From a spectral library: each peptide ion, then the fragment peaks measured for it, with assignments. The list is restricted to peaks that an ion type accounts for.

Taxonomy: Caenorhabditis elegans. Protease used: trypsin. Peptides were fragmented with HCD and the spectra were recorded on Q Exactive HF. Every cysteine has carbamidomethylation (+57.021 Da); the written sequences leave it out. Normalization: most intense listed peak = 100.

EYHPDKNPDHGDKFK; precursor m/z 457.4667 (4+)
"129.10","100" (y1-H2O)
"130.09","21" (y1-NH3)
"136.08","7" (immonium Y)
"147.11","9" (y1)
"265.12","5" (a2)
"276.17","6" (y2-H2O)
"294.18","9" (y2)
"366.20","17" (y6(2+))
"412.16","53" (b3-H2O)
"422.28","6" (y3)
"423.71","5" (y7(2+))
"433.69","5" (b7-H2O(2+))
"452.97","15" (parent-H2O(4+))
"455.22","22" (internal PDKN)
"463.23","9" (y8-H2O(2+))
"466.56","9" (y12(3+))
"472.23","29" (y8(2+))
"594.32","7" (y5)
"624.24","9" (b5-H2O)
"752.33","7" (b6-H2O)
"846.42","6" (y7)
"943.47","6" (y8)
Confidence: almost certain

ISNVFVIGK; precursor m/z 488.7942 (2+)
"72.08","4" (immonium V)
"84.08","2" (immonium K-NH3)
"86.10","100" (immonium L/I)
"87.06","10" (immonium N)
"147.11","2" (y1)
"173.13","14" (a2)
"186.12","5" (y2-H2O)
"201.12","10" (b2)
"202.08","1" (internal SN)
"204.13","10" (y2)
"214.12","2" (internal NV)
"247.14","2" (internal VF)
"301.15","3" (internal SNV)
"315.17","2" (b3)
"317.22","16" (y3)
"346.21","2" (internal VFV)
"361.19","4" (internal NVF)
"416.29","5" (y4)
"448.22","2" (internal SNVF)
"460.26","3" (internal NVFV)
"563.36","13" (y5)
"662.43","3" (y6)
"776.47","6" (y7)
"863.50","20" (y8)
Confidence: almost certain

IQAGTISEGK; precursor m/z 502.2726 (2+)
"84.04","5" (immonium E-H2O)
"84.08","26" (immonium K-NH3)
"86.10","100" (immonium L/I)
"101.07","9" (immonium Q)
"102.06","10" (immonium E)
"129.10","51" (y1-H2O)
"130.09","10" (y1-NH3)
"147.11","19" (y1)
"186.12","11" (y2-H2O)
"204.13","4" (y2)
"225.12","9" (b2-NH3)
"242.15","21" (b2)
"315.17","4" (y3-H2O)
"333.18","4" (y3)
"420.21","11" (y4)
"436.73","11" (y9-H2O(2+))
"533.29","3" (y5)
"762.40","33" (y8)
"873.43","4" (y9-NH3)
Confidence: almost certain

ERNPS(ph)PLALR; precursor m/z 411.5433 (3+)
"86.10","12" (immonium L/I)
"102.05","12" (a1)
"112.09","4" (immonium R-NH3)
"158.09","5" (y1-NH3)
"175.12","40" (y1)
"271.18","3" (y2-NH3)
"285.19","5" (y5(2+))
"286.15","5" (b2)
"288.20","23" (y2)
"332.16","29" (b6-H3PO4(2+))
"359.24","100" (y3)
"378.88","42" (parent-H3PO4(3+))
"382.18","16" (b3-H2O)
"400.19","24" (b3)
"472.32","66" (y4)
"566.27","10" (b5-H3PO4)
"569.38","12" (y5)
Confidence: almost certain